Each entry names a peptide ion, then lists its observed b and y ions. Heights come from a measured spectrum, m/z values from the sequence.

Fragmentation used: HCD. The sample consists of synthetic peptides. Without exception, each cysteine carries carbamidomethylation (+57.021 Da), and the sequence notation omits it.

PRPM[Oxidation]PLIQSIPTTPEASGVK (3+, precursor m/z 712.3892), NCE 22
147.113 1 y1
254.161 2 b2
344.187 1 y7^2
354.697 4 b6^2
390.235 1 y4
394.711 1 y8^2
411.239 4 b7^2
461.272 2 y5
475.268 15 b8^2
493.761 64 y10^2
498.249 2 b4
518.784 37 b9^2
550.303 3 y11^2
575.326 29 b10^2
623.852 1 b11^2
657.849 1 y13^2
674.376 1 b12^2
687.367 8 y7
708.386 3 b6
724.900 1 b13^2
788.415 3 y8
819.459 1 y16^2
821.470 5 b7
873.466 1 b16^2
889.463 4 y9
941.503 1 y18^2
949.529 2 b8
986.515 100 y10
1019.554 5 y19^2
1036.561 5 b9
1099.599 2 y11
1149.645 18 b10
1186.631 3 y12
1314.690 1 y13

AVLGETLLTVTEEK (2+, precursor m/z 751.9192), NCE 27
147.113 29 y1
171.113 90 b2
276.155 13 y2
284.197 32 b3
341.218 11 b4
506.246 37 y4
571.309 12 b6
605.314 19 y5
666.866 33 y12^2
684.393 10 b7
706.362 74 y6
819.446 80 y7
932.530 56 y8
1033.578 64 y9
1162.620 29 y10
1219.642 100 y11
1332.726 53 y12

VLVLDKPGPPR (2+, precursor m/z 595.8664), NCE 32
175.119 22 y1
213.160 77 b2
272.172 2 y2
312.228 27 b3
326.200 8 y6^2
369.224 3 y3
383.714 2 y7^2
425.312 3 b4
426.246 5 y4
440.256 18 y8^2
489.790 40 y9^2
523.299 100 y5
540.339 4 b5
546.332 17 y10^2
651.394 48 y6
766.421 46 y7
879.505 54 y8
978.573 44 y9
1091.657 3 y10

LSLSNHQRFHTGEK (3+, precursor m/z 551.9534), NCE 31
147.113 5 y1
201.123 17 b2
333.177 5 y3
434.225 7 y4
501.759 3 y8^2
570.289 7 y9^2
571.283 4 y5
627.310 10 y10^2
670.826 46 y11^2
718.352 9 y6
727.368 64 y12^2
754.374 5 b13^2
770.884 100 y13^2
1002.512 1 y8

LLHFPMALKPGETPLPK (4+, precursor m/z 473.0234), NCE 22
147.113 4 y1
227.175 5 b2
227.655 18 y4^2
244.166 15 y2
278.179 6 y5^2
304.681 18 b5^2
357.250 5 y3
364.234 8 b3
370.202 14 b6^2
384.233 6 y11^3
419.737 4 y8^2
454.302 35 y4
460.264 17 y13^3
462.262 10 b8^2
479.264 9 b13^3
483.785 5 y9^2
511.303 12 b4
540.327 20 y10^2
554.973 16 y15^3
575.845 100 y11^2
592.667 32 y16^3
608.355 6 b5
641.365 17 y12^2
667.868 16 b12^2
689.892 9 y13^2
718.392 24 b13^2
838.467 17 y8

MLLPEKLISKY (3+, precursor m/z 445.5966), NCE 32
182.081 14 y1
199.108 10 y3^2
245.132 31 b2
310.176 13 y2
312.192 1 y5^2
358.216 3 b3
376.239 3 y6^2
397.208 19 y3
440.761 1 y7^2
489.287 100 y8^2
510.292 13 y4
513.307 1 b9^2
545.829 19 y9^2
602.371 1 y10^2
623.376 12 y5
751.471 14 y6
825.490 1 b7
880.514 11 y7
977.567 26 y8
1090.651 1 y9

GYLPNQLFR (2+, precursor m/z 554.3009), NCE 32
175.119 3 y1
221.092 20 b2
322.187 3 y2
334.176 2 b3
387.716 30 y6^2
435.271 3 y3
444.259 7 y7^2
563.330 6 y4
677.373 14 y5
774.426 100 y6
887.510 9 y7

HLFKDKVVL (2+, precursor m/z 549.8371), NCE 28
132.102 14 y1
231.170 22 y2
251.150 47 b2
385.221 9 b6^2
398.219 5 b3
434.756 41 b7^2
481.308 5 y8^2
484.290 100 b8^2
701.456 5 y6
769.436 5 b6
848.524 28 y7
868.504 15 b7
961.608 6 y8

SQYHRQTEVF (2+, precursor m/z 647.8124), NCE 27
166.086 6 y1
216.098 18 b2
265.155 7 y2
379.161 3 b3
394.197 1 y3
400.694 3 b6^2
451.217 7 b7^2
458.735 2 y7^2
515.739 100 b8^2
540.267 11 y8^2
565.273 81 b9^2
604.296 2 y9^2
672.321 3 b5
779.405 10 y6
800.380 3 b6
901.427 4 b7
916.464 14 y7
1030.470 16 b8
1079.527 19 y8
1129.538 4 b9

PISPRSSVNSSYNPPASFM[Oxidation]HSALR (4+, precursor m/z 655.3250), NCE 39
175.119 87 y1
195.115 20 y5^3
211.144 66 b2
288.203 11 y2
292.169 14 y5^2
298.176 28 b3
359.240 29 y3
365.687 7 y6^2
410.541 11 y11^3
412.735 6 b8^2
439.221 7 y7^2
446.272 78 y4
469.756 22 b9^2
482.737 24 y8^2
513.272 21 b10^2
518.256 26 y9^2
566.782 89 y10^2
615.308 100 y11^2
725.394 22 b7
730.366 21 y6
797.378 33 y14^2
815.394 35 b23^3
824.462 38 b8
877.435 17 y7
938.505 30 b9
964.467 26 y8
1025.537 9 b10
1035.504 22 y9
1112.569 35 b11
1132.557 50 y10
1229.609 19 y11
1275.633 14 b12
1389.676 15 b13

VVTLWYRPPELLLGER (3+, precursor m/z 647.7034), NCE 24
175.119 1 y1
199.144 22 b2
237.637 1 y4^2
294.179 1 y5^2
300.192 13 b3
350.721 1 y6^2
361.183 2 y3
413.276 3 b4
459.763 1 b7^2
463.769 1 y8^2
474.267 2 y4
508.290 1 b8^2
512.295 3 y9^2
587.351 1 y5
590.346 7 y10^2
599.355 2 b5
621.338 1 b10^2
671.878 38 y11^2
677.880 1 b11^2
700.435 1 y6
734.422 1 b12^2
762.419 1 b6
764.917 87 y12^2
821.459 25 y13^2
829.478 1 y7
871.983 100 y14^2
918.520 1 b7
921.517 5 y15^2
926.531 1 y8
1023.583 2 y9
1241.668 1 b10
1354.752 1 b11